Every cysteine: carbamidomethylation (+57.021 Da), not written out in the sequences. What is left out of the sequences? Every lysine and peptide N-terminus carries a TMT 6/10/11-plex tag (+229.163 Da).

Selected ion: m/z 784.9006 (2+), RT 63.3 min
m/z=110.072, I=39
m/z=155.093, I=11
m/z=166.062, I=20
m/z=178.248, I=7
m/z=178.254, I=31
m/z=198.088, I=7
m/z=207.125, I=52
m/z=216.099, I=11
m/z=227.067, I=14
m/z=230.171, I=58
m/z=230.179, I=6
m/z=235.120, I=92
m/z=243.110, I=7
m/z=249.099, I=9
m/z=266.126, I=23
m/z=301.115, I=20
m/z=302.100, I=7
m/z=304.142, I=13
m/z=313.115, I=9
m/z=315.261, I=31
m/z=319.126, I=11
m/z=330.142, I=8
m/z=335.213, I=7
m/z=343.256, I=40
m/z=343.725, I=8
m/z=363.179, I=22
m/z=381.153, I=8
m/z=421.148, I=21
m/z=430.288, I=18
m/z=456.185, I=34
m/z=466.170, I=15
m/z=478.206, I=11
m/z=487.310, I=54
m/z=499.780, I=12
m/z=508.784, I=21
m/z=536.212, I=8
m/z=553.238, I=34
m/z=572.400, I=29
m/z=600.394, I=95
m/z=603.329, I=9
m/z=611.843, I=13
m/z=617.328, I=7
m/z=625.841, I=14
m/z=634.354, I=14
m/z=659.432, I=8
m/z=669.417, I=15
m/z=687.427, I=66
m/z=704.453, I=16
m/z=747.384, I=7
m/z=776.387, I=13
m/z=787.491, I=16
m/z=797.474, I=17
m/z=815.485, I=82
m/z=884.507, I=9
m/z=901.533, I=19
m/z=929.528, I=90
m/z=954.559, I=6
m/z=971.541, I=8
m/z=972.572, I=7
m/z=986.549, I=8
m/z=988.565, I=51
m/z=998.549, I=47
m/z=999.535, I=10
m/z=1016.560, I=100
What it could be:
* ISGLSQNSPHQDG, 99%
PTMs: only the fixed ones | Monoisotopic mass: 1567.7793 Da | Precursor error: +4.7 ppm | Bonds covered: 11 of 12 | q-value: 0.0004 | Order taken from the database: Q11-D12
Marked peaks:
b8	1016.560
b4	600.394
internal PH	235.120
b7	929.528
b6	815.485
b5	687.427
whole tag	230.171
b3	487.310
internal PH-CO	207.125
a8	988.565
b8-H2O	998.549
b1	343.256
imm(H)	110.072
y4	456.185
y5	553.238
a1	315.261
a4	572.400
internal HQ	266.126
internal PHQ	363.179
y3-H2O	301.115
a7	901.533
b2	430.288
b6-H2O	797.474
a6	787.491
b5-H2O	669.417
b10^2+	625.841
prec-NH3^2+	776.387
y3	319.126
internal PHQD	478.206
internal SQ	216.099
b8-NH3	999.535
y5-NH3	536.212
a5	659.432
internal SQN	330.142
internal HQD	381.153
b10-NH3^2+	617.328
b12^2+	747.384
internal SQ-H2O	198.088
y3-NH3	302.100
internal QN	243.110

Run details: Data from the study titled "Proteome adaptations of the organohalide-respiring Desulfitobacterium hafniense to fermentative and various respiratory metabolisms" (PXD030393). Derived from Desulfitobacterium hafniense DCB-2. Sample details: strain: DCB-2; material: cells; extract: OFF-Gel peptide fraction; fraction: 04. Protease used: trypsin. Instrument: Orbitrap Fusion Lumos, HCD.